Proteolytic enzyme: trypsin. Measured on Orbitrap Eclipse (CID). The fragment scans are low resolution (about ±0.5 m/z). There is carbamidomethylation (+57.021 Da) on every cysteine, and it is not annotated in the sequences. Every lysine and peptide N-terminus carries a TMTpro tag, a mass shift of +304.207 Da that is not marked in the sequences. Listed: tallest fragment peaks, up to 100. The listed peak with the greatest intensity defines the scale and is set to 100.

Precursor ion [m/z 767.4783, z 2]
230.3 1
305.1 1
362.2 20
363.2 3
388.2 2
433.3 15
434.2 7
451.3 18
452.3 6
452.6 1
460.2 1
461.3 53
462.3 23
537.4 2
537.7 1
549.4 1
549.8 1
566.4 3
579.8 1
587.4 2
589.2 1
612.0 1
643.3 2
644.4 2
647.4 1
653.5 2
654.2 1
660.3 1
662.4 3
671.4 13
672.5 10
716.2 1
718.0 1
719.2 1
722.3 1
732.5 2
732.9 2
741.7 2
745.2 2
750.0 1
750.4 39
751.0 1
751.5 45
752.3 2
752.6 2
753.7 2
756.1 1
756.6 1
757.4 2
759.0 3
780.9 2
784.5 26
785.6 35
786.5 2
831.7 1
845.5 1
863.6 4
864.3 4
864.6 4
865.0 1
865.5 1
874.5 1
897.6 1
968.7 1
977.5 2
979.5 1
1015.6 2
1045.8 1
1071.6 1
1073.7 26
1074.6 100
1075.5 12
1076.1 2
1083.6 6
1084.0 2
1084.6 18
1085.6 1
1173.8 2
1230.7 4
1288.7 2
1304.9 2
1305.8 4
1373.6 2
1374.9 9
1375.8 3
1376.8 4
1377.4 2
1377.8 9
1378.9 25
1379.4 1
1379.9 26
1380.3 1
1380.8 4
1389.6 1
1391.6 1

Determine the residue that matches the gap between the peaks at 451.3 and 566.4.
The observed gap, 115.1, agrees with the residue mass of aspartate (D), 115.0.

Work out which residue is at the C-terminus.
K, that is, lysine.

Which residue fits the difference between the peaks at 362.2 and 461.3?
Here the gap is 99.1, a match for valine (V) with its residue mass of 99.1.

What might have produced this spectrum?
GVPLLPSDK (very high, 99%)

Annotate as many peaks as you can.
| m/z | ion |
|---|---|
| 362.2 | b1 |
| 363.2 | b1 iso1 |
| 433.3 | a2 or y1-H2O |
| 451.3 | y1 |
| 452.3 | y1 iso1 |
| 461.3 | b2 |
| 566.4 | y2 |
| 671.4 | b4 |
| 732.5 | y4-H2O |
| 750.4 | y4 |
| 784.5 | b5 |
| 1073.7 | y7 |
| 1083.6 | b8 |

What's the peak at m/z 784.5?
Identity of m/z 784.5: b5 - the first 5 residues (GVPLL), charge 1+.

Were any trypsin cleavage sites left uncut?
Count: 0.